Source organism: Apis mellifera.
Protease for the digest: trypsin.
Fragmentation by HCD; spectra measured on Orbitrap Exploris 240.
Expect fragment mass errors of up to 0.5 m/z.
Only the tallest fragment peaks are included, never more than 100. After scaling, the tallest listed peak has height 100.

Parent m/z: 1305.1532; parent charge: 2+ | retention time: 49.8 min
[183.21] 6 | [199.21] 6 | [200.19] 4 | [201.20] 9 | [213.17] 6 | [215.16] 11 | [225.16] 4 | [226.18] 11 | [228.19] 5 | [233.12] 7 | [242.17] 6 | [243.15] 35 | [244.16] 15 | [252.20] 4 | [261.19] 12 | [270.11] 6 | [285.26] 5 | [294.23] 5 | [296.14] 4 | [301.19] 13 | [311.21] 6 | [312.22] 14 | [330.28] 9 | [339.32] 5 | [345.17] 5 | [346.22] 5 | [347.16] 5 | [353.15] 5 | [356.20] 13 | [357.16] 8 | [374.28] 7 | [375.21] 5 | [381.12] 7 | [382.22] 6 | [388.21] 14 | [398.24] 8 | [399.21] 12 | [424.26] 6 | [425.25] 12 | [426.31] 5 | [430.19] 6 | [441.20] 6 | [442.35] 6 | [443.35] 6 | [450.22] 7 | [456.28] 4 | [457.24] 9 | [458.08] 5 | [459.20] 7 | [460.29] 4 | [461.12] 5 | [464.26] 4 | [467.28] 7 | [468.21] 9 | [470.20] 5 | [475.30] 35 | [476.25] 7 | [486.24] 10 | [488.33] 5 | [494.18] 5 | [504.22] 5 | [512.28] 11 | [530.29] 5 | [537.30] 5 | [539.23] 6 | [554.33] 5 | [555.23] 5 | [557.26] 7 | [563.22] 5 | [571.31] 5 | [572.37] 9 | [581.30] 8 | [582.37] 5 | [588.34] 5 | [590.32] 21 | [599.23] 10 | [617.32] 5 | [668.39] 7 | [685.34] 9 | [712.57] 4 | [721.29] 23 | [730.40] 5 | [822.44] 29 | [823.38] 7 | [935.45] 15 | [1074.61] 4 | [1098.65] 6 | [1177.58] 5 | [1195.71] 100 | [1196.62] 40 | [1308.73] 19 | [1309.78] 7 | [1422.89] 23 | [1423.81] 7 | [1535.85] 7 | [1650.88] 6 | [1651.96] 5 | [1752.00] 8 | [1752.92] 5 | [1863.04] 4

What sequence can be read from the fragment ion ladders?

For the precursor at m/z 1305.1532 in charge state 2+, the neutral mass is 2608.292 Da.

Series: y; read from: C-terminus; start: water plus a proton (19.018):
y2 244.16: +225.14 = a gap (could be K/Q + P, in either order)
y3 301.19: +57.03 = G
y4 388.21: +87.02 = S
y5 475.30: +87.09 = S
y6 590.32: +115.02 = D
y7 721.29: +130.97 = M
y8 822.44: +101.15 = T
y9 935.45: +113.01 = L/I
y10 1098.65: +163.20 = Y
y11 1195.71: +97.06 = P
y12 1308.73: +113.02 = L/I
y13 1422.89: +114.16 = N
y14 1535.85: +112.96 = L/I
y15 1650.88: +115.03 = D
y16 1752.00: +101.12 = T
From the last y ion up to MH+: 857.30 = a gap (residues unknown)

b series, N-terminal residue first, counted from a proton (1.007):
b2 243.15: +242.14 = a gap (could be E + L/I, or K/Q + N, in either order)
b3 356.20: +113.05 = L/I
b4 443.35: +87.15 = S
b5 530.29: +86.94 = S
b6 617.32: +87.03 = S
b7 730.40: +113.08 = L/I
b 1074.61: +344.21 = a gap (residues unknown)

Across the two ladders, b 730.40 to the complement of y 1752.00: 127.91 = K/Q

Sequence with mass gaps: [242.14]LSSSL(K/Q)TDLNLPYLTMDSSG[225.14]. Mass does not tell L from I, so L stands for either.

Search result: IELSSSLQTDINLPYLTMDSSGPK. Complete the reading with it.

242.14 = IE (calculated 242.127)
225.14 = PK (calculated 225.148)
The whole peptide comes to 2608.294 Da, against 2608.292 measured.

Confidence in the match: 0.99
Assignments: 1195.71 [y11+]; 1196.62 [y11+ isotope]; 243.15 [b2+]; 475.30 [y5+]; 822.44 [y8+]; 1422.89 [y13+]; 721.29 [y7+]; 590.32 [y6+]; 1308.73 [y12+]; 935.45 [y9+]; 244.16 [y2+]; 388.21 [y4+]; 301.19 [y3+]; 356.20 [b3+]; 425.25 [b4-H2O+]; 512.28 [b5-H2O+]; 215.16 [a2+]; 226.18 [y2-H2O+]; 599.23 [b6-H2O+]; 457.24 [y5-H2O+]; 572.37 [y6-H2O+]; 1752.00 [y16+]; 823.38 [y8+ isotope]; 1309.78 [y12+ isotope]; 1423.81 [y13+ isotope]; 476.25 [y5+ isotope]; 1535.85 [y14+]; 1650.88 [y15+]; 443.35 [b4+]; 1098.65 [y10+]; 1752.92 [y16+ isotope]; 617.32 [b6+]; 730.40 [b7+]; 530.29 [b5+]; 426.31 [b4-H2O+ isotope]; 1177.58 [y11-H2O+]; 1651.96 [y15+ isotope]; 1074.61 [b10+]; 225.16 [b2-H2O+]